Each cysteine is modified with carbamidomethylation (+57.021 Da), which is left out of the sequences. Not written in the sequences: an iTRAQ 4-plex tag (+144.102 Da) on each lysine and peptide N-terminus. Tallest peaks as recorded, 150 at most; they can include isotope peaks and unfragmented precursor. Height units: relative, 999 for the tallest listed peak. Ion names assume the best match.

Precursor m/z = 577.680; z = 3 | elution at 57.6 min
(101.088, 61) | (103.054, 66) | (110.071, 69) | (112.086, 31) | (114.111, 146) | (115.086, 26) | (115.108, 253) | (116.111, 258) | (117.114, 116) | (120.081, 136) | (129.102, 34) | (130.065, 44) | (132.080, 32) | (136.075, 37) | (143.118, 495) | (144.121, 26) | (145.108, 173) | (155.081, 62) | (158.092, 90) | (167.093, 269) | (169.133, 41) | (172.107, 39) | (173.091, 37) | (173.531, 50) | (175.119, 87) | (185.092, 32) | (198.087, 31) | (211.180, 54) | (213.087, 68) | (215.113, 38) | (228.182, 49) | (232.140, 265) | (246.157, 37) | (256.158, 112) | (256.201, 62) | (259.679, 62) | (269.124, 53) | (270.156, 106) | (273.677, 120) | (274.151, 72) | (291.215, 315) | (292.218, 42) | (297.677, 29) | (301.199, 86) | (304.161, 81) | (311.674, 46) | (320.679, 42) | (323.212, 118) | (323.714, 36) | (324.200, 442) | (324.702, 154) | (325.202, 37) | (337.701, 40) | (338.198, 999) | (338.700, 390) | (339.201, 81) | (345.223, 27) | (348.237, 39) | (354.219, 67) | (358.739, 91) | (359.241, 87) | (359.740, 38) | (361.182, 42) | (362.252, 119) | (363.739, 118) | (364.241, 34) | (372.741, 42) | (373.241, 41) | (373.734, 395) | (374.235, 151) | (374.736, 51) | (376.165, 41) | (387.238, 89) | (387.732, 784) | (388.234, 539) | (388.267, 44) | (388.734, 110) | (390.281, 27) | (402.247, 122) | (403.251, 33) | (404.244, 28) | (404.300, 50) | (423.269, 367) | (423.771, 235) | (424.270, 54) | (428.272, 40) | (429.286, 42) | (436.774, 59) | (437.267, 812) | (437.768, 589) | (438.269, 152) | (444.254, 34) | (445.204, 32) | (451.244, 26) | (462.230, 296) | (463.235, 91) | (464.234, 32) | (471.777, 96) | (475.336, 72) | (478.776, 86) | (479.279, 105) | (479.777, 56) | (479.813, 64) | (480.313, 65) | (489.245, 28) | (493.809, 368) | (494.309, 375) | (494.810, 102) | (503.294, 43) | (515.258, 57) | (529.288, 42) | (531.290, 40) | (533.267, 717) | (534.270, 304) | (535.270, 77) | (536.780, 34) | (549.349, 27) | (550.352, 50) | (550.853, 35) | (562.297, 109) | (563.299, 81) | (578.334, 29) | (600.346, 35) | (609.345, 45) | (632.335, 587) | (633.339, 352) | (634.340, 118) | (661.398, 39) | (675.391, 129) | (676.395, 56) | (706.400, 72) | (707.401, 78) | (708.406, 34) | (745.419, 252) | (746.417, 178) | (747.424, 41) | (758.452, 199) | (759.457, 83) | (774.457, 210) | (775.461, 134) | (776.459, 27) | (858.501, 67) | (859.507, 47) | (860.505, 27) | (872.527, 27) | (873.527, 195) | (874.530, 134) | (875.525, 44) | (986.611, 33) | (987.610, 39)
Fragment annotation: {"112.09": "imm. R-NH3", "114.11": "reporter", "115.11": "reporter", "116.11": "reporter", "117.11": "reporter", "145.11": "intact tag", "155.08": "internal AT-H2O", "158.09": "y1-NH3+", "173.09": "internal AT", "175.12": "y1+", "215.11": "y2-NH3+", "232.14": "y2+", "246.16": "a1+", "273.68": "b2++", "274.15": "b1+", "338.20": "b3++", "338.70": "b3++ isotope", "339.20": "b3++ 2nd isotope", "361.18": "y3+", "387.73": "b4++", "388.23": "b4++ isotope", "388.73": "b4++ 2nd isotope", "402.25": "internal KE", "403.25": "internal KE isotope", "437.27": "b5++", "437.77": "b5++ isotope", "438.27": "b5++ 2nd isotope", "445.20": "y4-NH3+", "462.23": "y4+", "463.24": "y4+ isotope", "464.23": "y4+ 2nd isotope", "493.81": "b6++", "494.31": "b6++ isotope", "494.81": "b6++ 2nd isotope", "515.26": "y5-H2O+", "533.27": "y5+", "534.27": "y5+ isotope", "535.27": "y5+ 2nd isotope", "550.35": "b7++", "550.85": "b7++ isotope", "632.34": "y6+", "633.34": "y6+ isotope", "634.34": "y6+ 2nd isotope", "675.39": "b3+", "676.40": "b3+ isotope", "745.42": "y7+", "746.42": "y7+ isotope", "747.42": "y7+ 2nd isotope", "774.46": "b4+", "775.46": "b4+ isotope", "776.46": "b4+ 2nd isotope", "858.50": "y8+", "859.51": "y8+ isotope", "860.51": "y8+ 2nd isotope", "873.53": "b5+", "874.53": "b5+ isotope", "875.53": "b5+ 2nd isotope", "986.61": "b6+", "987.61": "b6+ isotope"}
Interpretation: EKEVVLLVATEGR
Match probability: 99%
Molecular formula: C71[13C]6H135N19[15N]2O23
Bond coverage: 12 of 12
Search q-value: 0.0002
Protein match: Aggrecan core protein (ACAN, P16112)
Protein positions: 81-93
Organism: Homo sapiens
Order taken from the database: none

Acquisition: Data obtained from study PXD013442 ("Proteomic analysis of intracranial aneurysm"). Material from Homo sapiens was analysed. Recorded for this sample: material: brain vessel tissue; groups in itraq mix: control and three intracranial aneurysm subgroups (pooled). The proteins were cleaved with trypsin. Instrument: LTQ Orbitrap (fragmentation by HCD).